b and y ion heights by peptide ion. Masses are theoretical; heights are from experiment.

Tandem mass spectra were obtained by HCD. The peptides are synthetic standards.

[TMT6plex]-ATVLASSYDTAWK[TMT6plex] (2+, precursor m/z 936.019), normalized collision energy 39
<peaks>
#1 [301.207, 609] = b1
#2 [376.276, 819] = y1
#3 [402.255, 999] = b2
#4 [501.323, 939] = b3
#5 [562.355, 589] = y2
#6 [614.407, 719] = b4
#7 [633.392, 260] = y3
#8 [685.445, 400] = b5
#9 [734.440, 410] = y4
#10 [772.477, 170] = b6
#11 [849.467, 110] = y5
#12 [859.509, 90] = b7
#13 [1012.530, 70] = y6
#14 [1022.572, 20] = b8
#15 [1099.562, 70] = y7
#16 [1137.599, 170] = b9
#17 [1186.594, 110] = y8
#18 [1238.647, 70] = b10
#19 [1257.631, 110] = y9
#20 [1309.684, 40] = b11
#21 [1370.715, 50] = y10
#22 [1570.831, 20] = y12
</peaks>

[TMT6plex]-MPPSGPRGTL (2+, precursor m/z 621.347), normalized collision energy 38
<peaks>
#1 [132.102, 20] = y1
#2 [233.150, 30] = y2
#3 [361.211, 759] = b1
#4 [392.719, 70] = y8^2
#5 [441.246, 190] = y9^2
#6 [458.263, 50] = b2
#7 [476.765, 90] = b7^2
#8 [505.276, 10] = b8^2
#9 [543.325, 30] = y5
#10 [600.346, 40] = y6
#11 [642.348, 80] = b4
#12 [687.378, 40] = y7
#13 [699.370, 110] = b5
#14 [784.431, 170] = y8
#15 [881.484, 999] = y9
</peaks>

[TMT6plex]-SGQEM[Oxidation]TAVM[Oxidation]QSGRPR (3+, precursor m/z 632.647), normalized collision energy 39
<peaks>
#1 [175.119, 460] = y1
#2 [214.640, 60] = y3^2
#3 [243.151, 230] = y4^2
#4 [272.172, 999] = y2
#5 [286.667, 190] = y5^2
#6 [317.202, 240] = b1
#7 [350.696, 340] = y6^2
#8 [374.224, 200] = b2
#9 [424.214, 180] = y7^2
#10 [473.748, 100] = y8^2
#11 [485.294, 160] = y4
#12 [502.282, 689] = b3
#13 [509.267, 569] = y9^2
#14 [559.790, 60] = y10^2
#15 [572.326, 300] = y5
#16 [631.325, 999] = b4
#17 [633.308, 689] = y11^2
#18 [700.385, 220] = y6
#19 [778.360, 120] = b5
#20 [812.885, 30] = b13^2
#21 [847.420, 70] = y7
#22 [861.411, 50] = b14^2
#23 [879.408, 80] = b6
#24 [946.489, 30] = y8
#25 [950.445, 160] = b7
#26 [1049.513, 60] = b8
</peaks>

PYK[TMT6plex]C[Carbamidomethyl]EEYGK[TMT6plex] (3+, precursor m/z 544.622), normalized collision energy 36
<peaks>
#1 [261.123, 160] = b2
#2 [309.694, 300] = b3^2
#3 [376.276, 330] = y1
#4 [389.710, 170] = b4^2
#5 [433.297, 999] = y2
#6 [454.231, 190] = b5^2
#7 [518.752, 160] = b6^2
#8 [596.361, 829] = y3
#9 [618.381, 210] = b3
#10 [686.371, 410] = y7^2
#11 [725.403, 519] = y4
#12 [767.902, 420] = y8^2
#13 [778.412, 40] = b4
#14 [854.446, 150] = y5
#15 [907.455, 50] = b5
#16 [1014.476, 120] = y6
#17 [1036.497, 30] = b6
</peaks>